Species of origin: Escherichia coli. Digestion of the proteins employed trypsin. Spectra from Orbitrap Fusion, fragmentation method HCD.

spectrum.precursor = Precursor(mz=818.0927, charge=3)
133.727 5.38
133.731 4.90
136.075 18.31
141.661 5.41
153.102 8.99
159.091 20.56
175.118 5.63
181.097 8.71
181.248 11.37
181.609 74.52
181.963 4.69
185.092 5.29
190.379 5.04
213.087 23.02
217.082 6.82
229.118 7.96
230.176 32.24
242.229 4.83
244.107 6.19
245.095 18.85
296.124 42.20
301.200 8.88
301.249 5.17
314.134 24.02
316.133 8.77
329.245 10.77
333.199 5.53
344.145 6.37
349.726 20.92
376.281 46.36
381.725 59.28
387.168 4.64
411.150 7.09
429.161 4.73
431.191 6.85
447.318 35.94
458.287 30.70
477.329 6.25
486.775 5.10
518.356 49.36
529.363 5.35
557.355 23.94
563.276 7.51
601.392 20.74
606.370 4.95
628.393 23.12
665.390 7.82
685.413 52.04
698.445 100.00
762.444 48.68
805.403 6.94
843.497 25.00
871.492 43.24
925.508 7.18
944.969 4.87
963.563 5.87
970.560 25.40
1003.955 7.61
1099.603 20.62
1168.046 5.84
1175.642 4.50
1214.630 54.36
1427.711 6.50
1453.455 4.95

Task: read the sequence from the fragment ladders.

The neutral mass of the precursor (m/z 818.0927, 3+) is 2451.256 Da.

With water plus a proton (19.018) as the starting point, the y ladder from the C-terminus reads:
y1 376.281: +357.263 = K(+229.16)
y2 447.318: +71.037 = A
y3 518.356: +71.038 = A
y4 665.390: +147.034 = M(+15.99)
y5 762.444: +97.054 = P
y6 925.508: +163.064 = Y
MH+ minus the last y ion: 1526.76 = an open gap

b-ion ladder, read starting at the N-terminus, from a single proton (1.007):
b1 329.245: +328.238 = V with the terminal +229.16
b2 458.287: +129.042 = E
b3 557.355: +99.068 = V
b4 628.393: +71.038 = A
b5 685.413: +57.020 = G
b6 871.492: +186.079 = W
b7 970.560: +99.068 = V
b8 1099.603: +129.043 = E
b9 1214.630: +115.027 = D

b 1214.630 plus y 925.508 differs from the neutral mass plus two protons by 313.13 = an open gap

So far the sequence reads (+229.16)-VEVAGWVED{313.13}YPM(+15.99)AAK(+229.16), with masses in place of the unread parts.

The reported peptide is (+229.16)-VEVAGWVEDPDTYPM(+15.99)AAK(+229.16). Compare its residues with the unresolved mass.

- PDT: calculated 313.127, observed 313.13
Peptide mass: 2451.240 Da (calculated).

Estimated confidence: 99%
Peak identities:
y5-CH4SO: 698.45
y5++: 381.73
b9: 1214.63
b5: 685.41
y3: 518.36
y5: 762.44
y1: 376.28
b6: 871.49
y2: 447.32
b2: 458.29
b7: 970.56
a6: 843.50
b3: 557.36
b4: 628.39
internal DP: 213.09
y5-CH4SO++: 349.73
y4-CH4SO: 601.39
b8: 1099.60
immonium W: 159.09
internal PM(+15.99): 245.10
immonium Y: 136.08
b1: 329.25
y4-CH4SO++: 301.20
internal PM(+15.99)A: 316.13
internal EV: 229.12
y4: 665.39
y6: 925.51
internal DT: 217.08
internal GW: 244.11
y4++: 333.20
a3: 529.36
internal DP-CO: 185.09
a1: 301.25